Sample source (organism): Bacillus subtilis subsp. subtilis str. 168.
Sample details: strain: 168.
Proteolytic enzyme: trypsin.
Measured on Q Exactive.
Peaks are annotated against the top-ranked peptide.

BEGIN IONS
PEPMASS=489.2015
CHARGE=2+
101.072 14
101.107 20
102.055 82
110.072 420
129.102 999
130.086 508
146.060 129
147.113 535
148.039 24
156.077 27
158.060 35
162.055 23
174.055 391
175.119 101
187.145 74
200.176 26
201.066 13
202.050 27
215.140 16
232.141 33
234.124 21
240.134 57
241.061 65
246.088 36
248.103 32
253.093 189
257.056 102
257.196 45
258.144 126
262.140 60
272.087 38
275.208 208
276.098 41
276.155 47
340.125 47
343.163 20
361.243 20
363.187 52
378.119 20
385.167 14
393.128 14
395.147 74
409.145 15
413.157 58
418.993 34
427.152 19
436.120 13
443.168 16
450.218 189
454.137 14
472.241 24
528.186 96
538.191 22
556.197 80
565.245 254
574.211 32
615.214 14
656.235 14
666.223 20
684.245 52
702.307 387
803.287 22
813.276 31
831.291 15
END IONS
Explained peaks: 147.113 (y1 +K); 276.155 (y2 +E); 363.187 (y3 +S); 450.218 (y4 +S); 565.245 (y5 +D); 702.307 (y6 +H); 276.098 (b2 +GW(diox)); 413.157 (b3 +H); 528.186 (b4 +D); 615.214 (b5 +S); 831.291 (b7 +SE); 129.102 (y1-H2O); 130.086 (y1-NH3); 258.144 (y2-H2O); 395.147 (b3-H2O); 684.245 (b6-H2O); 813.276 (b7-H2O); 248.103 (a2); 385.167 (a3); 253.093 (HD internal); 340.125 (HDS internal); 101.107 (imm K); 102.055 (imm E); 110.072 (imm H)
Ranked matches:
* GW(diox)HDSSEK - probable, 90%
Elemental formula: C40H56N12O17 | Monoisotopic mass: 976.3886 Da | Mass error: -0.2 ppm | Matched intensity: 69% | Backbone bonds with an ion: 6 of 7 | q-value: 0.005 | From protein: Alkyl hydroperoxide reductase C (ahpC, P80239) | Taxon: Bacillus subtilis | Order not shown by the fragments: G1-W2